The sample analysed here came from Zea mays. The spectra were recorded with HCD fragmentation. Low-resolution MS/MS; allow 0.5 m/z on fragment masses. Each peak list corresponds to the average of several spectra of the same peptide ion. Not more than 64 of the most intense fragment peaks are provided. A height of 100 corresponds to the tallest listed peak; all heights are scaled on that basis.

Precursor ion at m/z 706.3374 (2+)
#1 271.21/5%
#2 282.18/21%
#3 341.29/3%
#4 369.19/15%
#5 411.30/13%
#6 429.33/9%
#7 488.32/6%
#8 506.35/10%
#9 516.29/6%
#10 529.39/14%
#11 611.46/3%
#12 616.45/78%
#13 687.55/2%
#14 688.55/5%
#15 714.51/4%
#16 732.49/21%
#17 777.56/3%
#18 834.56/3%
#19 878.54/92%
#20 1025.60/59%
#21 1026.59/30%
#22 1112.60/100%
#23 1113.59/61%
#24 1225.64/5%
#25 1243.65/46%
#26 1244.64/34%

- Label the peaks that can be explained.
  529.39	y5
616.45	y6 +S
878.54	y8 +FD
1025.60	y9 +F
1112.60	y10 +S
1243.65	y11 +M
411.30	y4-NH3
714.51	y7-NH3
1225.64	y11-H2O
282.18	b3-H2O
369.19	b4-H2O
516.29	b5-H2O
506.35	a5
1026.59	y9 M+1
1113.59	y10 M+1
1244.64	y11 M+1

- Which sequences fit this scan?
  APMSFFDSTPVGR [firm]